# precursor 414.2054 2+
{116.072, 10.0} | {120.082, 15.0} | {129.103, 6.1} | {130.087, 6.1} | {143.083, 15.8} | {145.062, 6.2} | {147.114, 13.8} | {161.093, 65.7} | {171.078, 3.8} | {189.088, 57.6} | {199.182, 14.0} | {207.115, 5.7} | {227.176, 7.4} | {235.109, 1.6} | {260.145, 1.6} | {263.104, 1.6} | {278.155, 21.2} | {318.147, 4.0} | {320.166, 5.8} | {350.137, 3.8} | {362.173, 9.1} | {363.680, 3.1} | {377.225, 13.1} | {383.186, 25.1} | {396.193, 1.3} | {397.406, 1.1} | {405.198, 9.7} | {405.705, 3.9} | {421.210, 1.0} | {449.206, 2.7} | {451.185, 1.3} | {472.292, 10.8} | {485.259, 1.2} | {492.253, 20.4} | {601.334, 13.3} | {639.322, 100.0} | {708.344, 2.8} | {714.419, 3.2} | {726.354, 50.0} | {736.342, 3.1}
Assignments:
y1: 147.114
y2: 278.155
y3: 377.225
y4: 492.253
y5: 639.322
y5 2+: 320.166
y6: 726.354
y6 2+: 363.680
b2: 189.088
b4: 451.185
y1-H2O: 129.103
y1-NH3: 130.087
y2-H2O: 260.145
y6-H2O: 708.344
b2-H2O: 171.078
b3-H2O: 318.147
a2: 161.093
parent-H2O 2+: 405.198
int(SF-CO): 207.115
int(SF): 235.109
int(FD): 263.104
int(SFD): 350.137
int(FDV): 362.173
int(SFDV): 449.206
imm(F): 120.082
Peptide call: TSFDVMK, confident
Theoretical neutral mass: 826.3895 Da; Share of listed intensity explained: 78%; Measured neutral mass: 826.396 Da

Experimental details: This one is from Homo sapiens. The spectra were recorded with HCD fragmentation.